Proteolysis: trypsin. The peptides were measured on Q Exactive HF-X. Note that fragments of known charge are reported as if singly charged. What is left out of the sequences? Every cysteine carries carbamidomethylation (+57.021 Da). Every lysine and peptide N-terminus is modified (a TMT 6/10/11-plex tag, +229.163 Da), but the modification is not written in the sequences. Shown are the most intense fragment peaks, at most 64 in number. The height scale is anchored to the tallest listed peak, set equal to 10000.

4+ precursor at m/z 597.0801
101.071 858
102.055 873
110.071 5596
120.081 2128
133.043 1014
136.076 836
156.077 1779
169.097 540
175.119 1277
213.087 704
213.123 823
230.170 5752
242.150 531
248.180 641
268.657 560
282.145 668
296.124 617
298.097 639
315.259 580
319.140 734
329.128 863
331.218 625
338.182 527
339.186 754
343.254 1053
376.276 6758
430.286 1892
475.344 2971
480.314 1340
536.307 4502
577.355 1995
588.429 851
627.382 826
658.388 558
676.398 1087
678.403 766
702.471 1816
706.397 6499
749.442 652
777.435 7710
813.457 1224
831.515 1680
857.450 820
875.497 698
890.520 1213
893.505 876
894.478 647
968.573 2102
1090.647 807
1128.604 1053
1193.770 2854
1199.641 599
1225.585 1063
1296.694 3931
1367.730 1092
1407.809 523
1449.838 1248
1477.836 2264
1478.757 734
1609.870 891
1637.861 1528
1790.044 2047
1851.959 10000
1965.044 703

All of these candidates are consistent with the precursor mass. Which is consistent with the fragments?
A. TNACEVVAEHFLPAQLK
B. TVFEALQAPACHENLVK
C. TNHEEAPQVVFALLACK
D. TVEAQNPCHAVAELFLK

B - TVFEALQAPACHENLVK. Matched ions (b and y): 2 for A, 16 for B, 4 for C and 3 for D.

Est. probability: 99%
Identified fragments:
101.071 → Imm-Q
102.055 → Imm-E
110.071 → Imm-H
120.081 → Imm-F
133.043 → Imm-C(cam)
169.097 → int AP
230.170 → cleaved tag
242.150 → int LQ
298.097 → int CH
329.128 → int PAC
331.218 → b1
376.276 → y1
430.286 → b2
475.344 → y2
577.355 → b3
588.429 → y3
678.403 → a4
702.471 → y4
706.397 → b4
749.442 → a5
777.435 → b5
831.515 → y5
890.520 → b6
968.573 → y6
1128.604 → y7
1199.641 → y8
1296.694 → y9
1367.730 → y10
1478.757 → y11-NH3